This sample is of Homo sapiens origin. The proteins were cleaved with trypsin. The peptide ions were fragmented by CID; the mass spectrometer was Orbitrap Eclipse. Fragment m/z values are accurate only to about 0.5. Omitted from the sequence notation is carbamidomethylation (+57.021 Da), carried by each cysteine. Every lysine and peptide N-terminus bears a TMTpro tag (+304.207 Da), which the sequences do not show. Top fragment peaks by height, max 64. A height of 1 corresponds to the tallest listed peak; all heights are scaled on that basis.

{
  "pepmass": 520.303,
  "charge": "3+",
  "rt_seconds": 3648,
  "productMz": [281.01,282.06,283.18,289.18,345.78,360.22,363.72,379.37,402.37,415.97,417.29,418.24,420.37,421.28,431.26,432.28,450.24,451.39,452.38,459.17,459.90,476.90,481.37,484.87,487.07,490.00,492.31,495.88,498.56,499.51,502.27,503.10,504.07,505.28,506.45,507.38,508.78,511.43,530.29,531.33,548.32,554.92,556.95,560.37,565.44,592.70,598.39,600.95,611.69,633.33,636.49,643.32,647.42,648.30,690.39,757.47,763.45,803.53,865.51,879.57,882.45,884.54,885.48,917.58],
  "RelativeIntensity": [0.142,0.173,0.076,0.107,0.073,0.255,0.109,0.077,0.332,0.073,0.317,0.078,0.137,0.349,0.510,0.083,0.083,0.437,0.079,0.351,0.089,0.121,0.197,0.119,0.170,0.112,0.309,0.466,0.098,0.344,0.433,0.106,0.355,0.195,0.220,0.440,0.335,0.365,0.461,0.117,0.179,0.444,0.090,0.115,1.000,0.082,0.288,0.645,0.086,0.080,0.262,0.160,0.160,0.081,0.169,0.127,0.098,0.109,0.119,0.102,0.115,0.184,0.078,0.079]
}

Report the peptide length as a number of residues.
Residues: 8.

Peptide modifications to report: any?
Yes. What should be reported: oxidation on M7.

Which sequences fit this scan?
1. RTVGDQM[Oxidation]K, probability 85%

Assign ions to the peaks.
360.22: b4++; 363.72: y3++; 417.29: b5++; 421.28: y4++; 451.39: y1; 452.38: y1 isotope; 481.37: b6++; 499.51: y6++; 554.92: b7++; 598.39: y2; 633.33: a3

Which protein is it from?
Pre-mRNA-processing factor 6 (PRPF6, O94906), residues 54 to 61.

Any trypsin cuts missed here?
1 skipped, after R1.

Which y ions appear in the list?
y1, y2, y3, y4 and y6.